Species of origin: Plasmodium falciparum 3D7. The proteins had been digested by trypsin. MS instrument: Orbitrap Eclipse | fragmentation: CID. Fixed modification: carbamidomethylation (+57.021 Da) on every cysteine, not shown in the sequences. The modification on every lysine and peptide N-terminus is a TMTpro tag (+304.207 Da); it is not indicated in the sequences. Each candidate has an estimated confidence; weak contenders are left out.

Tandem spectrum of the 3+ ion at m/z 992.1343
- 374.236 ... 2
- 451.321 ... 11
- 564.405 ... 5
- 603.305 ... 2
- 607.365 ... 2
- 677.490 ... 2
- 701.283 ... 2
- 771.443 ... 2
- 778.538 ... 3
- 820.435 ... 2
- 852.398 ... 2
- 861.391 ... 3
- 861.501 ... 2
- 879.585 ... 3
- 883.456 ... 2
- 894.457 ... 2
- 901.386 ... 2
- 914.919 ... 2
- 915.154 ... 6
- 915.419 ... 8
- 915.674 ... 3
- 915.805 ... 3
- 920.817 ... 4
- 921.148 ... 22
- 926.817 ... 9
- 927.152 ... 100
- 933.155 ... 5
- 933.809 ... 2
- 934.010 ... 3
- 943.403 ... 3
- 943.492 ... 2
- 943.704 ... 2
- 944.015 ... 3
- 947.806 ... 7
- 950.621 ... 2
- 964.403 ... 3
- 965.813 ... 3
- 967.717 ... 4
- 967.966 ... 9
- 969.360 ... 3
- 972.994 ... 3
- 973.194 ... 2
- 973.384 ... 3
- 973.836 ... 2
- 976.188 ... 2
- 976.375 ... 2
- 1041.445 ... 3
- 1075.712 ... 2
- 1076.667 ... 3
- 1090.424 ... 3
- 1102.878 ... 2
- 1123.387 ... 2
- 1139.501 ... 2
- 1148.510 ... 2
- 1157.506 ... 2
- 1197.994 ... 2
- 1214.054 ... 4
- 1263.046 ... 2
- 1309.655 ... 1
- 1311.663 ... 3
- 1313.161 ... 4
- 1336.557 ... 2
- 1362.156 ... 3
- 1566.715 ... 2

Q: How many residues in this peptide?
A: 20 residues in total.

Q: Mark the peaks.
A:
- 451.321: y1 +K
- 564.405: y2 +L
- 677.490: y3 +L
- 778.538: y4 +T
- 879.585: y5 +T
- 950.621: y6 +A
- 701.283: b3 +S[Phospho]ND
- 1336.557: b8
- 1076.667: y8-98
- 607.365: y9-98(2+)
- 603.305: b3-98
- 861.391: b5-98
- 1139.501: b7-98

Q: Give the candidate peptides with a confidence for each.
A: S[Phospho]NDEEMFVNVNHGS[Phospho]ATTLLK
Confidence: 99%